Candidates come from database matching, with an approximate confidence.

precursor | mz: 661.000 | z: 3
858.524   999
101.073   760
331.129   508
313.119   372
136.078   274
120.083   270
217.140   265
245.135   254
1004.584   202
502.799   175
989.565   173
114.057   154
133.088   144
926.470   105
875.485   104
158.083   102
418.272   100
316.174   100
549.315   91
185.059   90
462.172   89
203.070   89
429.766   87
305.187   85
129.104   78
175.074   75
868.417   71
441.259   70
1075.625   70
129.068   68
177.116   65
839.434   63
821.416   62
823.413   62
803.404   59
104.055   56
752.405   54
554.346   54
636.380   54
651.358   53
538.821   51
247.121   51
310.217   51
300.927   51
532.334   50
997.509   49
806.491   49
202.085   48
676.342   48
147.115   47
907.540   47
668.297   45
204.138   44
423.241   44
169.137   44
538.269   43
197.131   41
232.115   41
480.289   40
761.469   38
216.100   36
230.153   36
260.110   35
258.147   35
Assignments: 423.241 = y3, 538.269 = y4, 651.358 = y5, 752.405 = y6, 839.434 = y7, 926.470 = y8, 997.509 = y9, 258.147 = b2, 821.416 = b7, 803.404 = b7-H2O, 230.153 = a2, 120.083 = imm(F), 136.078 = imm(Y)
Best hit: EKESLAYYASSTLDTFR (prob. 0.90)
Modifications: none | Formula: C88H133N21O31 | Share of listed intensity explained: 15% | Cleavages seen: 9 of 16 | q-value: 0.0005 | Measured neutral mass: 1979.978 Da | Order not shown by the fragments: E1-K2, E3-Y7, T15-R17
Probably mixed in: DSQMPVLMLSAK [z=2] - 147.115 = y1, 203.070 = b2, 305.187 = y3, 331.129 = b3, 418.272 = y4, 462.172 = b4, 549.315 = y5, 761.469 = y7, 858.524 = y8, 989.565 = y9

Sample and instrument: The sample: material: bacterial cells; medium: meat simulation medium; time: exponential growth phase. The peptides result from digestion with trypsin. Spectra were acquired by HCD fragmentation; the instrument was Q Exactive HF-X.